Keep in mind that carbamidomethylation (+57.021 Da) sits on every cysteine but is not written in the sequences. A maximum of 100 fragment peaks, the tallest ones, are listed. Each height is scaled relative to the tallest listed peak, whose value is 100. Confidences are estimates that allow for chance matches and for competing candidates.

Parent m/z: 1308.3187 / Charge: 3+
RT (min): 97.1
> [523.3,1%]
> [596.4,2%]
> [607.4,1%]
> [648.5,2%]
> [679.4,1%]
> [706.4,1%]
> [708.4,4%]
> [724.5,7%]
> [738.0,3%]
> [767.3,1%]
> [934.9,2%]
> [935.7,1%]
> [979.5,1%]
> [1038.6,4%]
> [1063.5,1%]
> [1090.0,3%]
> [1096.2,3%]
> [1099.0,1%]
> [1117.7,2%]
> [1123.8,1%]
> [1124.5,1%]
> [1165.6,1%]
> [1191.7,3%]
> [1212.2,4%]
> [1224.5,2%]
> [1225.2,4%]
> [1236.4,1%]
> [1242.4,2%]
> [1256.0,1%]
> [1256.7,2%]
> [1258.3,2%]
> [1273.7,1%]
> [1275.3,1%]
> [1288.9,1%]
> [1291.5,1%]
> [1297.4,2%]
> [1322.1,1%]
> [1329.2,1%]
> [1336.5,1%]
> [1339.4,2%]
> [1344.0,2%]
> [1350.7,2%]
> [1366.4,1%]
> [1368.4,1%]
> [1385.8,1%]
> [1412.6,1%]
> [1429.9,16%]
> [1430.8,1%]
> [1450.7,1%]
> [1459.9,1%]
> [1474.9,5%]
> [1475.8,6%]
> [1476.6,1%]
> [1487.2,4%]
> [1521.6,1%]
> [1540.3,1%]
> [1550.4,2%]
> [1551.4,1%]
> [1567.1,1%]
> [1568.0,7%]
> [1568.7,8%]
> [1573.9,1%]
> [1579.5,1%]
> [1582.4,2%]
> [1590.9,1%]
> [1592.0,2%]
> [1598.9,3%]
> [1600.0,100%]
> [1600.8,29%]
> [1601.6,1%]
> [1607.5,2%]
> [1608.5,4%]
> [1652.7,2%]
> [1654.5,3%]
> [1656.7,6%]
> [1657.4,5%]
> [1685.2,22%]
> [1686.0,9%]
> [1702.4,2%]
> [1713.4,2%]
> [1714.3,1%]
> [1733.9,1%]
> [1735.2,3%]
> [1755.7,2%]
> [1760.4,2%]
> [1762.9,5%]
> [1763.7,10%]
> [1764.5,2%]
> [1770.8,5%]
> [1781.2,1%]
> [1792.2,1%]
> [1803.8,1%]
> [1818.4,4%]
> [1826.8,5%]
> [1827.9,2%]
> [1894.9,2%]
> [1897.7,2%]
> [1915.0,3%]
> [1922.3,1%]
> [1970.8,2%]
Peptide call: VVAQGVGIPEDSIFTM(+15.99)ADRGECVPGEQEPEPILIPR picked at isotope +1
Confidence: 0.85
Alternatives: none in contention
PTMs: oxidation on M16 | Molecular formula: C170H273N45O57S2 | Calculated monoisotopic mass: 3920.9288 Da | Matched intensity: 42% | Bond coverage: 10 of 35 | Protein match: Protein AMBP (AMBP, P02760) | Location: 167-202 | Species: Homo sapiens | Observed mass: 3921.934 Da (M+1 peak) | Order taken from the database: V1-A3, G5-V6, G7-I8, P9-A17, R19-V23, P24-E26, Q27-E28, P29-E30, P31-R36
Matched peaks: [(1600.0, "y28++"), (1685.2, "y30++"), (724.5, "b8"), (1826.8, "y33++"), (1762.9, "y32++"), (1474.9, "y13"), (1038.6, "y18++"), (708.4, "y6"), (738.0, "y13++"), (1096.2, "y19++"), (1191.7, "y10"), (1598.9, "b30-H2O++"), (934.9, "y8"), (935.7, "y8 13C")]

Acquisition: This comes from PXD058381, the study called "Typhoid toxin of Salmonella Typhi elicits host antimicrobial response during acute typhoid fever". In terms of species, the sample is from Homo sapiens. Experimental condition: material: blood plasma, immunodepleted of 14 abundant proteins. Digest: trypsin. Instrument used: LTQ Orbitrap Elite. Fragmentation used: CID. Fragment tolerance: 0.5 m/z.